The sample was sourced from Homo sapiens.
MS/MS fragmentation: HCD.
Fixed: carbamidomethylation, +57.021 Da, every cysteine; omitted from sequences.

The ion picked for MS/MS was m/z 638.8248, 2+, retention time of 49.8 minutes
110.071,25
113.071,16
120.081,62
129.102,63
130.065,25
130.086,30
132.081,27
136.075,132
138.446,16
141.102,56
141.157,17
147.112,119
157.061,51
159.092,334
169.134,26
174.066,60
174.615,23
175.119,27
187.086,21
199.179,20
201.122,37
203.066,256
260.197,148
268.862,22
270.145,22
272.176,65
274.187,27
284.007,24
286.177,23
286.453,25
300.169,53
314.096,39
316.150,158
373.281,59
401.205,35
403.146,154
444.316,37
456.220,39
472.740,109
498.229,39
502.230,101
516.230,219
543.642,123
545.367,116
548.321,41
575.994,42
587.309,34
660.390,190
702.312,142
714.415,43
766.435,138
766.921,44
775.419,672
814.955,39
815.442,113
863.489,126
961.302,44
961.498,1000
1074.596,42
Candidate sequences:
  SDIWDDTALIK	99%
Mods: none
Elemental formula: C57H89N13O20
Theoretical neutral mass: 1275.6347 Da
Precursor error: +0.3 ppm
Bond coverage: 9 of 10
Taxon: Homo sapiens
Measured neutral mass: 1275.635 Da
Stretches of unproven order: S1-D2
What each peak is:
ion	m/z
y1-H2O	129.102
y1-NH3	130.086
y1	147.112
immonium W	159.092
b2	203.066
y2	260.197
internal IW-CO	272.176
internal TAL	286.177
internal IW	300.169
b3	316.150
y3	373.281
internal DTAL	401.205
internal DDTA	403.146
y4	444.316
y8-NH3^2+	472.740
b4	502.230
y5	545.367
y6	660.390
y7	775.419
y8	961.498